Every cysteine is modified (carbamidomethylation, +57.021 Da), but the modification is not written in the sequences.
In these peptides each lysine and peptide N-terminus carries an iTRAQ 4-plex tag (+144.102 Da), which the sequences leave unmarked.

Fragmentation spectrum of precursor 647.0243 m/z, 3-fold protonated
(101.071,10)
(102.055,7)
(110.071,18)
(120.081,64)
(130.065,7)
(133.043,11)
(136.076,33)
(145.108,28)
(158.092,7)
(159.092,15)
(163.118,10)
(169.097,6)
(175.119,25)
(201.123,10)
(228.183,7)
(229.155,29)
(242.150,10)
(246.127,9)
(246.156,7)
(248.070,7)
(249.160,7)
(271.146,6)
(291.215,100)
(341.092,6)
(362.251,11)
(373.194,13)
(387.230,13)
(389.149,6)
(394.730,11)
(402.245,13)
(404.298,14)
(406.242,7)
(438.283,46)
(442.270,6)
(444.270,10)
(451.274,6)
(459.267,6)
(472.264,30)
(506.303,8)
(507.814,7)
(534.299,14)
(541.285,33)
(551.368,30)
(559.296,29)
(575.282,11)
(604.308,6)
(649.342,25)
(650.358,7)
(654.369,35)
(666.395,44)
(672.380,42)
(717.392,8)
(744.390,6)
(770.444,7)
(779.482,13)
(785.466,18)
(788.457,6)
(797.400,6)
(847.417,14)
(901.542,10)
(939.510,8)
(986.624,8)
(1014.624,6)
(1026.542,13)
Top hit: NNVSLLQSCIDLFK
Confidence: 99%
Mods: only the fixed ones
Formula: C80[13C]6H143N21[15N]2O25S
Calculated monoisotopic mass: 1938.0488 Da
Matched intensity: 59%
Protein: Sorting nexin-5 (Snx5, Q9D8U8)
Location: 389-402
Taxon: Mus musculus
Observed mass: 1938.051 Da
Peaks accounted for:
m/z 101.071: imm. Q
m/z 120.081: imm. F
m/z 133.043: imm. C(cam)
m/z 145.108: tag ion
m/z 201.123: int(SL)
m/z 242.150: int(LQ)
m/z 248.070: int(SC)
m/z 291.215: y1
m/z 373.194: b2
m/z 389.149: int(CID)
m/z 438.283: y2
m/z 442.270: int(SLLQ)
m/z 444.270: a3
m/z 472.264: b3
m/z 541.285: b4-18
m/z 551.368: y3
m/z 559.296: b4
m/z 654.369: b5-18
m/z 666.395: y4
m/z 672.380: b5
m/z 779.482: y5
m/z 785.466: b6
m/z 939.510: y6
m/z 1026.542: y7

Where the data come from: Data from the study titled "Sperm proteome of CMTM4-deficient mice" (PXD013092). Biological source: Mus musculus. Conditions of this sample: material: sperm; itraq mix: Cmtm4 knockout and wild type. The proteins were cleaved with trypsin. Data acquired on Q Exactive.